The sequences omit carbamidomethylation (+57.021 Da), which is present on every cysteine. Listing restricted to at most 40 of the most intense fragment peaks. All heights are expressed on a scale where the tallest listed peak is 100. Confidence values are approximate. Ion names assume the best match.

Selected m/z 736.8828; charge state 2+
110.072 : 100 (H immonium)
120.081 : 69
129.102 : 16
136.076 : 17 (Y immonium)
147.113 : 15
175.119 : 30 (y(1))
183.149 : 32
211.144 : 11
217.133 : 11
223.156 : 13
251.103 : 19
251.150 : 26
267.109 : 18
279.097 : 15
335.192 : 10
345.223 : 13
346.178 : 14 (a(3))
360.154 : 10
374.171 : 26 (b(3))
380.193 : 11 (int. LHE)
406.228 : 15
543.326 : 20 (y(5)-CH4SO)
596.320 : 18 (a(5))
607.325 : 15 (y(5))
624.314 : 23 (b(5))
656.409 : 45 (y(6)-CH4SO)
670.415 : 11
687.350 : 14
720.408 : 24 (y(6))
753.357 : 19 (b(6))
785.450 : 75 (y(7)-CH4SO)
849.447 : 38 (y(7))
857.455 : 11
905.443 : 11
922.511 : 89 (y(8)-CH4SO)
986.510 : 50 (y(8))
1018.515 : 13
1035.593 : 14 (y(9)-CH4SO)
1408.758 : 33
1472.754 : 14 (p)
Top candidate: (pyro)-QYVLHELATM(ox)LR (0.99)
Modifications: cyclisation to pyroglutamate on the N-terminus and oxidation on M10
Backbone bonds with an ion: 6 of 11
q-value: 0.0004
Protein: Condensin complex subunit 3 isoform X1 (LOC118274883, A0A9R0DT66)
Position in protein: 400-411
Precursor neutral mass: 1471.751 Da
Residues whose order the peaks leave open: Q1-V3, A8-L11

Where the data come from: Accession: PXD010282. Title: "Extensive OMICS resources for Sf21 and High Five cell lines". Species in the dataset: Spodoptera frugiperda and Trichoplusia ni. Sample details: strain: Sf21; material: cells; extract: tryptic peptides, high pH reversed-phase prefractionated; method: MaxQuant Andromeda peak list, HCD FTMS. The proteins were cleaved with trypsin. The peak lists were processed by MaxQuant, which moves fragments of known charge to their 1+ m/z.